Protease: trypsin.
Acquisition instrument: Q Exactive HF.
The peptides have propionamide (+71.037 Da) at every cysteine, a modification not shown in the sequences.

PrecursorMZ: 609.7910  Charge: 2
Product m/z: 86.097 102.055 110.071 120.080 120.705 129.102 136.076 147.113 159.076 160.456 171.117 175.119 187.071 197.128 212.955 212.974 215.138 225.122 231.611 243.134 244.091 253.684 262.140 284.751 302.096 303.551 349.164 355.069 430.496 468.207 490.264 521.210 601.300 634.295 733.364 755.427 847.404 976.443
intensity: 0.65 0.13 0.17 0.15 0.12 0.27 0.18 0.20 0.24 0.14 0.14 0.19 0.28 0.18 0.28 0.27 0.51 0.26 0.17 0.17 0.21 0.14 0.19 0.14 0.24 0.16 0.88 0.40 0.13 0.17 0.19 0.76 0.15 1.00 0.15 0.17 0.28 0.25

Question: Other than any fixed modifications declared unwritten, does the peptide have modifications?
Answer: Modifications to report: none.

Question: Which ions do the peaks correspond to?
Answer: 175.119 -> y1 | 349.164 -> y2 | 521.210 -> y4 | 634.295 -> y5 | 733.364 -> y6 | 847.404 -> y7 | 976.443 -> y8 | 243.134 -> b2 | 225.122 -> b2-H2O | 468.207 -> b4-H2O | 102.055 -> a1 | 215.138 -> a2 | 244.091 -> EN internal | 86.097 -> imm(L/I)

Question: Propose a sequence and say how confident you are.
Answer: ELENVIGDCR
Conf.: firm
Other contenders: none close

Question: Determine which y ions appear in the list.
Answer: y1, y2, y4, y5, y6, y7 and y8.

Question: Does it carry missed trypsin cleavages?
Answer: Missed cleavages: none.

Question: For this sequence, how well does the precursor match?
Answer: The expected m/z is 609.7928, making the error -2.9 ppm.

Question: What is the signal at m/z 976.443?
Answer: For m/z 976.443, the assignment is y8: the last 8 residues (ENVIGDCR), charge 1+.